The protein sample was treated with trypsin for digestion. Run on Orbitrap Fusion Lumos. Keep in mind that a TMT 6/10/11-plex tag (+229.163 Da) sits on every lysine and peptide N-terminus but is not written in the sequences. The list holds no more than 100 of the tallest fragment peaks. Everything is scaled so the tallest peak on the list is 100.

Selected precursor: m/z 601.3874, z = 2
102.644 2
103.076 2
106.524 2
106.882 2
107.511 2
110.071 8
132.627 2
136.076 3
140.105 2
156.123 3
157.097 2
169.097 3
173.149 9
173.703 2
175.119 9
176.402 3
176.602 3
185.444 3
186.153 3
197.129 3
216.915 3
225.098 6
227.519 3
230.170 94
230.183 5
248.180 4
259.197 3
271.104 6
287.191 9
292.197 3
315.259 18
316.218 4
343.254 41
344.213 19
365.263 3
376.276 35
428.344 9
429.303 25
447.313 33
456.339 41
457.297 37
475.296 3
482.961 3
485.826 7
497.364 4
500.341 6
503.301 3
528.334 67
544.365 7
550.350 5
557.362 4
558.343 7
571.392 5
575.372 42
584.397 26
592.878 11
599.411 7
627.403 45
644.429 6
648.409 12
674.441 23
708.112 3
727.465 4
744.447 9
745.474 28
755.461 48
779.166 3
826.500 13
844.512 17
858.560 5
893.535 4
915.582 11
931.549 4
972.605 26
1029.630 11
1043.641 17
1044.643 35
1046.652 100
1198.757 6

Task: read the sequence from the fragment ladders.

The neutral mass is 1200.760 Da for the 2+ precursor at m/z 601.3874.

y series read C-terminus first; origin at water plus a proton (19.018):
y1 376.276: +357.258 = K(+229.16)
y2 447.313: +71.037 = A
y3 575.372: +128.059 = Q
y4 674.441: +99.069 = V
y5 745.474: +71.033 = A
y6 858.560: +113.086 = L/I
y7 915.582: +57.022 = G
Last y ion to MH+: 286.19 = G with the terminal +229.16

From a start of one proton (1.007), the b ions read from the N-terminal end:
b1 287.191: +286.184 = G with the terminal +229.16
b2 344.213: +57.022 = G
b3 457.297: +113.084 = L/I
b4 528.334: +71.037 = A
b5 627.403: +99.069 = V
b6 755.461: +128.058 = Q
b7 826.500: +71.039 = A
Gap from the last b ion to MH+ - H2O: 357.26 = K(+229.16)

Spectrum assigned to GGLAVQAK (calc. 1200.760 Da). Caveat: nothing in these steps tells L from I.

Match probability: 0.99
Peak labels:
y1 +K	376.276
y2 +A	447.313
y3 +Q	575.372
y4 +V	674.441
y5 +A	745.474
y6 +L	858.560
y7 +G	915.582
b1 +G	287.191
b2 +G	344.213
b3 +L	457.297
b4 +A	528.334
b5 +V	627.403
b6 +Q	755.461
b7 +A	826.500
y3-H2O	557.362
y3-NH3	558.343
a1	259.197
a2	316.218
a3	429.303
a4	500.341
a5	599.411
a6	727.465
prec-NH3²⁺	592.878
tag ion	230.170